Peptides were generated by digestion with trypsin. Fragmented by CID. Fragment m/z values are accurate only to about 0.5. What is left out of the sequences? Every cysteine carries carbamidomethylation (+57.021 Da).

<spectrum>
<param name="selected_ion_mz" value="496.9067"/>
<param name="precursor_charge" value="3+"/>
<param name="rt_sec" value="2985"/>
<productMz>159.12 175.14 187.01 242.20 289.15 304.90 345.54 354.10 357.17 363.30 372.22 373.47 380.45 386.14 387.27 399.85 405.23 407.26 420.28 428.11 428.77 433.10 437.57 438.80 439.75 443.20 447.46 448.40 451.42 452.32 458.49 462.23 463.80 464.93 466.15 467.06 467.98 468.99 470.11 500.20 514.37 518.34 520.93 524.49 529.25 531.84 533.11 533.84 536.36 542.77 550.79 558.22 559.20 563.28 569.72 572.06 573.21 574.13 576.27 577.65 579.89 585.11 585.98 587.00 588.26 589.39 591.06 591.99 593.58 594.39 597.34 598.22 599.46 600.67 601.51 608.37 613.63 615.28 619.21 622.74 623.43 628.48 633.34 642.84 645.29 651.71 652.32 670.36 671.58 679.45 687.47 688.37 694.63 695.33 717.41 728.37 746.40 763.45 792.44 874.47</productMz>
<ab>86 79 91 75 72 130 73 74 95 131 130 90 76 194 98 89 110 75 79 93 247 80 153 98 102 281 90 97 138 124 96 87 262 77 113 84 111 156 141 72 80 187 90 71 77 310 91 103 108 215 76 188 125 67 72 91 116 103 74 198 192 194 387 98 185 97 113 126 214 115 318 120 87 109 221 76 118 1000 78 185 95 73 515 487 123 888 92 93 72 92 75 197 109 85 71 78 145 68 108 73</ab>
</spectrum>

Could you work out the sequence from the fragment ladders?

Charge 3+ and m/z 496.9067 put the neutral mass of the precursor at 1487.698 Da.

y series, C-terminal end first, starting from the mass of water plus a proton (19.018):
y1 175.14: +156.12 = R
y ion 289.15: +114.01 = perhaps N, or G + G
y ion 386.14: +96.99 = P
y ion 443.20: +57.06 = G
y ion 558.22: +115.02 = D
y ion 615.28: +57.06 = G
Final y -> MH+: 873.43 = an unresolved gap

Stepping through the b ions from the N-terminus, beginning from a proton (1.007):
b ion 187.01: +186.00 = tentatively W, or A + D, or E + G, or S + V, order unknown
b ion 405.23: +218.22 = tentatively A + F, or A + M(+15.99), or M + S, order unknown
b ion 518.34: +113.11 = L/I
b ion 633.34: +115.00 = D
b ion 746.40: +113.06 = L/I
b ion 874.47: +128.07 = K/Q

Result: {186.00}{218.22}LDL(K/Q)GDGP{114.01}R, incomplete where a mass is shown. Each L may be isoleucine.

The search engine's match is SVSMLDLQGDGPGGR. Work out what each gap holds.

SV accounts for the 186.00 gap (calc. 186.100).
SM accounts for the 218.22 gap (calc. 218.073).
GG accounts for the 114.01 gap (calc. 114.043).
Total: 1487.704 Da calculated, 1487.698 Da from the precursor.

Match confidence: 99%
Fragment annotation: 159.12: a2 | 175.14: y1 | 187.01: b2 | 289.15: y3 | 372.22: y8^2+ | 386.14: y4 | 405.23: b4 | 428.77: y9^2+ or b8-H2O^2+ | 443.20: y5 | 500.20: b5-H2O | 518.34: b5 | 542.77: y11^2+ | 558.22: y6 | 608.37: y12^2+ | 615.28: y7 | 633.34: b6 | 642.84: y13-H2O^2+ | 651.71: y13^2+ | 728.37: b7-H2O | 746.40: b7 | 874.47: b8